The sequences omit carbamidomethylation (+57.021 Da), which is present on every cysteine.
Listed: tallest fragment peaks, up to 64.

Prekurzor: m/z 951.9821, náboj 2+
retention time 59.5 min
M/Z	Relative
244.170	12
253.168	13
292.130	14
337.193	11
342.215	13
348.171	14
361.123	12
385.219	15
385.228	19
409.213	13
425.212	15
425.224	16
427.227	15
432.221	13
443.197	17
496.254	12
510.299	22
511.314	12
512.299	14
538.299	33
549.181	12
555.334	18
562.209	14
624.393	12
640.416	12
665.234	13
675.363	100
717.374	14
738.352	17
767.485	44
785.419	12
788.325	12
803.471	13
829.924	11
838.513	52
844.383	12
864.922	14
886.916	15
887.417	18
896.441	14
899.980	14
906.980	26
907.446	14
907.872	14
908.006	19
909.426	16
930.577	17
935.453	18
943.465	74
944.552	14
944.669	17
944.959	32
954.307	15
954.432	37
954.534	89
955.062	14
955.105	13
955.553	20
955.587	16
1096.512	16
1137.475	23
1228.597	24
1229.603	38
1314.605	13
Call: IRDGLLVGECDLNLCR 0.90
Mods: only the fixed ones
Elemental formula: C78H135N25O26S2
Theoretical neutral mass: 1901.9452 Da
Precursor error: +2.4 ppm
Share of listed intensity explained: 29%
Bonds covered: 5 of 15
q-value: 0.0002
Residues whose order the peaks leave open: I1-D3, G4-L5, L6-V7, G8-D11, L12-C15
Interpreted peaks: y(5) 675.36; b(3) 385.22; b(5) 555.33; b(7) 767.49; b(11) 1228.60; b(15)^2+ 864.92; y(15)-17^2+ 886.92; b(2)-17 253.17; b(4)-17 425.21; b(5)-17 538.30; precursor-17^2+ 943.47; y(15)-17^2+ isotope 887.42

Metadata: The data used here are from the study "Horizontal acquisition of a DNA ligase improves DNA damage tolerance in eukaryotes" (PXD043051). The biological material was derived from Adineta vaga. Experimental condition: material: whole animal soluble protein extract. Proteolytic enzyme: trypsin. Instrument: timsTOF Pro.